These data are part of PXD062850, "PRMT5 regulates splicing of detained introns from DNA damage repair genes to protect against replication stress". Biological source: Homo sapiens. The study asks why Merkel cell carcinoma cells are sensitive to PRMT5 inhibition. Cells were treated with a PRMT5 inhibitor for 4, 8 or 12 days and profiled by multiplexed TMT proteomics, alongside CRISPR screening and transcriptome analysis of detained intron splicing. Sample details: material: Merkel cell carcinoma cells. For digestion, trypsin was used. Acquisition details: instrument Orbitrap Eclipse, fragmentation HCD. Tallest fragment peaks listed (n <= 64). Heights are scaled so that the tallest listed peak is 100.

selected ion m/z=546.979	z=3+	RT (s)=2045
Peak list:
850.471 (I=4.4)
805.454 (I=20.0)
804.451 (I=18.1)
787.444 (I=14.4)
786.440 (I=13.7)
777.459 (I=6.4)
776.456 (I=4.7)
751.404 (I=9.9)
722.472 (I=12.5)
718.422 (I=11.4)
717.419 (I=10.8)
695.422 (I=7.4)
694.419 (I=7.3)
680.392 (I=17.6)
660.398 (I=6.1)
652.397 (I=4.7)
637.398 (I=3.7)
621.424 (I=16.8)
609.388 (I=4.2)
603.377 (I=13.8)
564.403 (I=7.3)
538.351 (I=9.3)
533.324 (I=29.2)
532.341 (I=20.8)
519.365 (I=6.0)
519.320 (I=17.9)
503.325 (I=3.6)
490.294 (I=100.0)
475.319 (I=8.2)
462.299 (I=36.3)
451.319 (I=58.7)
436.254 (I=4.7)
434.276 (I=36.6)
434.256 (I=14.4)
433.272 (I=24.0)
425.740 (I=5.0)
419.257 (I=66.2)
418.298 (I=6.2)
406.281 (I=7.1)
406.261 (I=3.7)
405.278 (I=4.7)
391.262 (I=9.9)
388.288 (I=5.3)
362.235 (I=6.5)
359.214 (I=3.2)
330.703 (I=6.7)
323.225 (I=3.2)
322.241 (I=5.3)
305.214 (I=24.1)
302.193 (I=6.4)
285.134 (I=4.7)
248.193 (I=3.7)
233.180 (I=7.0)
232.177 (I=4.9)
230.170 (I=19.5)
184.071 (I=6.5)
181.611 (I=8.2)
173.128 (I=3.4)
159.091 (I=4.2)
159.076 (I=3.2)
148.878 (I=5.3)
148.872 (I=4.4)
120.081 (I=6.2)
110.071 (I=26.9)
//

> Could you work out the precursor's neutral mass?
Neutral mass = 3 × (m/z − 1.00728) = 1637.915 Da.

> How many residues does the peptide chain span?
The peptide is 8 residues long.

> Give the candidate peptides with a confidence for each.
[TMTpro]-LDFHQGWK[TMTpro] [high]

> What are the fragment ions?
451.319: y1 | 533.324: b2 | 110.071: immonium H | 305.214: whole tag | 805.454: y4-17 | 680.392: b3 | 694.419: y3 | 120.081: immonium F | 418.298: b1 | 652.397: a3 | 159.091: immonium W | 637.398: y2
Probable co-eluting peptide: [TMTpro]-GIGAGGSITGLK[TMTpro] (3+, m/z 547.01): 475.319: b2 | 532.341: b3 | 564.403: y2 | 603.377: b4 | 621.424: y3 | 660.398: b5 | 717.419: b6 | 722.472: y4 | 804.451: b7